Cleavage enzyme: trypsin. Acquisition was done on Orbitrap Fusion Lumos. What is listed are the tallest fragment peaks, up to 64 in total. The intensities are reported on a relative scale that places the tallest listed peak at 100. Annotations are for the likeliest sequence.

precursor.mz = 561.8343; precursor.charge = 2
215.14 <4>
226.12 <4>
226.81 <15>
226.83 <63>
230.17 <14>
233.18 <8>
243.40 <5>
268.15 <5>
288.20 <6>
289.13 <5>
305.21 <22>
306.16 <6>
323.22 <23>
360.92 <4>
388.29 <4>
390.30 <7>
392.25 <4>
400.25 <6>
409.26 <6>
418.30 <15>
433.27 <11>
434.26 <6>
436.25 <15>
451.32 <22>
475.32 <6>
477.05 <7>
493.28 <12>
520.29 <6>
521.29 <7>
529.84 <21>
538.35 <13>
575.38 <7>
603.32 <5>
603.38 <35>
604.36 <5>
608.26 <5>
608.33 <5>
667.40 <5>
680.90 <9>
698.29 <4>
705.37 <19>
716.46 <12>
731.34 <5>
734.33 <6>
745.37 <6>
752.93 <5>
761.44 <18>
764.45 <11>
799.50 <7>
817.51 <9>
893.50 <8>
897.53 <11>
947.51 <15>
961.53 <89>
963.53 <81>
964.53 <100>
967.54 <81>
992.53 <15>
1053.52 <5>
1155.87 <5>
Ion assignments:
  306.16 y2+
  520.29 y4+
  705.37 y6+
  418.30 b1+
  475.32 b2+
  603.38 b3+
  716.46 b4+
  817.51 b5+
  289.13 y2-NH3+
  799.50 b5-H2O+
  390.30 a1+
  575.38 a3+
  305.21 cleaved tag
Best candidate: [TMTpro]-IGQLTMR (prob. 0.90)
Chemical formula: C42[13C]7H88N12[15N]2O13S | Monoisotopic mass: 1121.6552 Da | Mass error: -1.0 ppm | Share of listed intensity explained: 17% | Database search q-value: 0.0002